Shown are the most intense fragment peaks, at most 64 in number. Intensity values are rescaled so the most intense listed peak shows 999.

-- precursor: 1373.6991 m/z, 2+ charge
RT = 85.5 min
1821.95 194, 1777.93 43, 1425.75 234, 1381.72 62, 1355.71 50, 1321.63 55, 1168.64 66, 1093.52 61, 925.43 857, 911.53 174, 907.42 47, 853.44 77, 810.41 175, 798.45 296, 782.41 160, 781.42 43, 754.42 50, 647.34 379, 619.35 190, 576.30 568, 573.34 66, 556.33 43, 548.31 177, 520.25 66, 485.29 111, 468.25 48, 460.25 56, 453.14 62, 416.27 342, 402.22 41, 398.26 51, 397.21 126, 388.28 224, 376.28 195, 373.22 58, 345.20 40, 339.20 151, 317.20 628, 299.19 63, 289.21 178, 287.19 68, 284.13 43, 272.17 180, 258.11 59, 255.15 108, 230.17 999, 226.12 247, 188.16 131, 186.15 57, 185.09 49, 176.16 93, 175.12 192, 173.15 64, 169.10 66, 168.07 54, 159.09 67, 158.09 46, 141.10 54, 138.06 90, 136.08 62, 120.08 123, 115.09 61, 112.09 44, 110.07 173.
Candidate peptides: {"[TMT6plex]-SVC[Carbamidomethyl]AYDPALDAWQELPQLSTPR": "very high, 99%"}
Precursor error: +7.3 ppm; Matched intensity: 81%; Bond coverage: 16 of 21; Protein: Kelch-like protein 31 (Klhl31, Q8BWA5); Protein positions: 482-503; Organism: Mus musculus
Interpreted peaks:
1821.95 194 y16, 1777.93 43 ?, 1425.75 234 y12, 1381.72 62 ?, 1355.71 50 ?, 1321.63 55 b10, 1168.64 66 y10, 1093.52 61 b8, 925.43 857 b6, 911.53 174 y8, 907.42 47 b6-H2O, 853.44 77 ?, 810.41 175 b5, 798.45 296 y7, 782.41 160 a5, 781.42 43 y7-NH3, 754.42 50 ?, 647.34 379 b4, 619.35 190 a4, 576.30 568 b3, 573.34 66 y5, 556.33 43 ?, 548.31 177 a3, 520.25 66 ?, 485.29 111 ?, 468.25 48 int. QELP, 460.25 56 y4, 453.14 62 ?, 416.27 342 b2, 402.22 41 ?, 398.26 51 b2-H2O, 397.21 126 int. DPAL, 388.28 224 a2, 376.28 195 ?, 373.22 58 y3, 345.20 40 ?, 339.20 151 int. LPQ, 317.20 628 b1, 299.19 63 ?, 289.21 178 a1, 287.19 68 ?, 284.13 43 int. DPA, 272.17 180 y2, 258.11 59 int. QE, 255.15 108 y2-NH3, 230.17 999 whole tag, 226.12 247 int. PQ, 188.16 131 ?, 186.15 57 ?, 185.09 49 ?, 176.16 93 ?, 175.12 192 y1, 173.15 64 ?, 169.10 66 int. PA, 168.07 54 ?, 159.09 67 W immonium, 158.09 46 y1-NH3, 141.10 54 int. PA-CO, 138.06 90 ?, 136.08 62 Y immonium, 120.08 123 ?, 115.09 61 ?, 112.09 44 R-NH3 immonium, 110.07 173 ?.

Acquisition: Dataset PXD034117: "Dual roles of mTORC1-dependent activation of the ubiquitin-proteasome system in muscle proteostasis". In terms of species, the sample is from Mus musculus. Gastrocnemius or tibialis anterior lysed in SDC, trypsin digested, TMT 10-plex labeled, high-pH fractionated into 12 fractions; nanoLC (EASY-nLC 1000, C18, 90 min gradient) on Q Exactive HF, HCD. Experimental condition: material: skeletal muscle. Peptides were generated by digestion with trypsin. Instrument = Q Exactive HF.